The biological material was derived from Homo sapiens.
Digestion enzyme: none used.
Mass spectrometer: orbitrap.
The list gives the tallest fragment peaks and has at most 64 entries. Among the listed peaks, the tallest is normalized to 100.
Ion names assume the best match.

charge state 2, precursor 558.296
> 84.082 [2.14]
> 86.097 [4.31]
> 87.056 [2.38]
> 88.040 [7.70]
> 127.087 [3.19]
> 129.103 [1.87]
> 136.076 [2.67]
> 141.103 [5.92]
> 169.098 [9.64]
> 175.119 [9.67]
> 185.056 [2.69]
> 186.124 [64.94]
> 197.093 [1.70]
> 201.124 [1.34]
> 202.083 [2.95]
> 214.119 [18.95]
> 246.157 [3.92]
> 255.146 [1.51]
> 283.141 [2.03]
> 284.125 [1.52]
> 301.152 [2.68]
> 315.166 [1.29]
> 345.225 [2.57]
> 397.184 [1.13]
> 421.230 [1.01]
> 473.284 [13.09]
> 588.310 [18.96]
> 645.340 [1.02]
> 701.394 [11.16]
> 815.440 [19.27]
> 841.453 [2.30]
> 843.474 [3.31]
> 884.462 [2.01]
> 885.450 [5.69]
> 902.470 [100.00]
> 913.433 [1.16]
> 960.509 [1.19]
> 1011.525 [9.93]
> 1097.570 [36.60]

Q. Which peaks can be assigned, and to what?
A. 175.12 (y1); 246.16 (y2); 345.23 (y3); 473.28 (y4); 588.31 (y5); 701.39 (y6); 815.44 (y7); 902.47 (y8); 214.12 (b2); 301.15 (b3); 884.46 (y8-H2O); 885.45 (y8-NH3); 197.09 (b2-NH3); 283.14 (b3-H2O); 284.13 (b3-NH3); 397.18 (b4-H2O); 87.06 (a1); 186.12 (a2); 202.08 (internal-SN); 315.17 (internal-SNI); 86.10 (imm L/I); 88.04 (imm D)

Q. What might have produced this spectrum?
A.
1) NVSNIDQVAR (confidence 0.99)

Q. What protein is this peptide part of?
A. Coiled-coil domain-containing protein 24 (CCDC24, Q8N4L8), residues 154 to 163.

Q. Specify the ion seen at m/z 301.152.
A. Peak at m/z 301.152, assigned b3: the first 3 residues (NVS), charge 1+.

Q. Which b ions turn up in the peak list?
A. b2 and b3.